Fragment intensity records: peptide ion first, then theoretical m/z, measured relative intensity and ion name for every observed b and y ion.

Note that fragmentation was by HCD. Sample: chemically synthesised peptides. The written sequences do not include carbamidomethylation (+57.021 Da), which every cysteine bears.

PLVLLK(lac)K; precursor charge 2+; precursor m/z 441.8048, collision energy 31
<peaks>
147.113|160 (y1)
211.144|831 (b2)
310.213|227 (b3)
336.736|9 (y5++)
347.229|365 (y2)
393.278|8 (y6++)
423.297|81 (b4)
460.313|284 (y3)
536.381|35 (b5)
573.397|455 (y4)
672.465|999 (y5)
736.497|17 (b6)
785.549|404 (y6)
</peaks>

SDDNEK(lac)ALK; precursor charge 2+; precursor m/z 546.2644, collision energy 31
<peaks>
147.113|999 (y1)
203.066|785 (b2)
260.197|392 (y2)
318.093|201 (b3)
331.234|487 (y3)
387.721|25 (y6++)
432.136|46 (b4)
445.235|9 (y7++)
473.212|7 (b8++)
502.748|10 (y8++)
531.350|350 (y4)
561.179|67 (b5)
660.393|345 (y5)
761.295|24 (b6)
774.436|384 (y6)
832.332|46 (b7)
889.463|737 (y7)
945.416|8 (b8)
1004.490|107 (y8)
</peaks>

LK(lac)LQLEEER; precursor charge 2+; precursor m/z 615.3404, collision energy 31
<peaks>
175.119|693 (y1)
304.162|170 (y2)
314.207|795 (b2)
399.242|2 (b6++)
402.198|18 (y6++)
427.292|142 (b3)
433.204|95 (y3)
458.740|27 (y7++)
555.350|39 (b4)
558.798|59 (y8++)
562.247|104 (y4)
668.434|6 (b5)
675.331|266 (y5)
797.477|4 (b6)
803.389|602 (y6)
916.473|999 (y7)
1116.589|83 (y8)
</peaks>

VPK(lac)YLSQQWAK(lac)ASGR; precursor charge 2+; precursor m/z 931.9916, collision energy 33
<peaks>
175.119|264 (y1)
197.128|174 (b2)
232.140|112 (y2)
319.172|235 (y3)
390.210|343 (y4)
397.245|699 (b3)
560.308|234 (b4)
590.326|188 (y5)
661.363|262 (y6)
673.392|104 (b5)
847.442|402 (y7)
882.457|177 (y14++)
975.501|328 (y8)
1016.541|56 (b8)
1103.559|279 (y9)
1190.591|999 (y10)
1273.658|52 (b10)
1303.675|615 (y11)
1466.739|622 (y12)
1666.855|177 (y13)
</peaks>

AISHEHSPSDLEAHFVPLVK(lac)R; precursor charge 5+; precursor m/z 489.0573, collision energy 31
<peaks>
175.119|298 (y1)
185.128|30 (b2)
188.121|17 (y2++)
237.655|109 (y3++)
316.151|6 (b9+++)
338.164|69 (b6++)
342.724|120 (y5++)
375.235|999 (y2)
381.680|78 (b7++)
392.258|9 (y6++)
430.206|37 (b8++)
435.202|9 (b12+++)
473.723|18 (b9++)
474.303|948 (y3)
504.567|422 (b14+++)
528.291|1 (y13+++)
531.236|158 (b10++)
538.262|51 (b5)
553.590|673 (b15+++)
560.642|13 (y14+++)
586.613|215 (b16+++)
587.388|121 (y4)
587.778|34 (b11++)
635.339|116 (y16+++)
652.299|53 (b12++)
675.321|45 (b6)
684.440|108 (y5)
687.818|122 (b13++)
724.039|14 (y18+++)
748.417|51 (y12++)
756.347|242 (b14++)
762.353|45 (b7)
783.509|11 (y6)
791.933|1 (y13++)
829.882|148 (b15++)
840.459|27 (y14++)
879.416|285 (b16++)
930.577|8 (y7)
984.484|21 (b18++)
1061.465|3 (b10)
1067.636|3 (y8)
1374.628|30 (b13)
</peaks>

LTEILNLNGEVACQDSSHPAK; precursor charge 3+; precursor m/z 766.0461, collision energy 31
<peaks>
147.113|643 (y1)
215.139|943 (b2)
218.150|367 (y2)
315.203|860 (y3)
344.182|999 (b3)
371.180|89 (y7++)
452.262|80 (y4)
457.266|356 (b4)
515.225|81 (y9++)
539.294|292 (y5)
550.743|130 (y10++)
570.350|61 (b5)
600.277|22 (y11++)
626.326|248 (y6)
684.393|184 (b6)
693.309|145 (y13++)
741.353|455 (y7)
797.477|19 (b7)
806.873|228 (y15++)
863.894|175 (y16++)
869.411|211 (y8)
920.436|16 (y17++)
991.468|72 (b18++)
1029.442|708 (y9)
1039.994|53 (b19++)
1041.500|120 (y19++)
1092.024|17 (y20++)
1097.584|49 (b10)
1100.479|748 (y10)
1199.547|676 (y11)
1328.590|52 (y12)
1385.611|121 (y13)
1499.654|268 (y14)
1612.738|60 (y15)
</peaks>

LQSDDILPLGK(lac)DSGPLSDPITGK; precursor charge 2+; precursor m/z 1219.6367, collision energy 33
<peaks>
147.113|74 (y1)
204.134|97 (y2)
242.150|262 (b2)
305.182|368 (y3)
329.182|71 (b3)
515.319|999 (y5)
559.236|258 (b5)
630.346|138 (y6)
672.320|249 (b6)
717.378|133 (y7)
785.404|55 (b7)
882.457|50 (b8)
927.515|216 (y9)
984.536|139 (y10)
1071.568|253 (y11)
1186.595|155 (y12)
1443.733|181 (y14)
1653.869|787 (y16)
1766.953|119 (y17)
</peaks>

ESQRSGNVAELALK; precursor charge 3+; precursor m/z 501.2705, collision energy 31
<peaks>
147.113|480 (y1)
260.197|110 (y2)
322.703|5 (y6++)
331.234|163 (y3)
345.140|16 (b3)
380.173|43 (b7++)
429.258|8 (y8++)
444.318|145 (y4)
465.225|4 (b9++)
573.361|323 (y5)
644.398|999 (y6)
678.349|16 (b13++)
743.466|218 (y7)
759.338|9 (b7)
857.509|92 (y8)
858.406|10 (b8)
914.531|37 (y9)
</peaks>

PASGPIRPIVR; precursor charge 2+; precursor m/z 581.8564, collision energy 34
<peaks>
169.097|336 (b2)
175.119|999 (y1)
256.129|138 (b3)
274.187|31 (y2)
313.151|69 (b4)
340.198|10 (b7++)
410.203|11 (b5)
425.785|48 (y7++)
445.266|37 (b9++)
454.295|66 (y8++)
484.324|264 (y4)
494.801|38 (b10++)
497.811|110 (y9++)
523.287|25 (b6)
533.330|101 (y10++)
640.425|15 (y5)
679.389|131 (b7)
850.562|18 (y7)
889.525|73 (b9)
907.584|17 (y8)
988.594|493 (b10)
994.616|52 (y9)
1065.653|33 (y10)
</peaks>

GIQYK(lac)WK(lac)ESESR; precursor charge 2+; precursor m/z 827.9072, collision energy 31
<peaks>
171.113|414 (b2)
175.119|761 (y1)
262.151|449 (y2)
299.171|776 (b3)
391.194|90 (y3)
462.235|140 (b4)
478.226|421 (y4)
589.298|38 (b8++)
597.293|64 (y8++)
607.268|571 (y5)
662.351|63 (b5)
799.396|130 (y11++)
807.384|500 (y6)
993.464|999 (y7)
1048.546|37 (b7)
1177.589|95 (b8)
1193.580|306 (y8)
1356.643|393 (y9)
1480.695|27 (b11)
</peaks>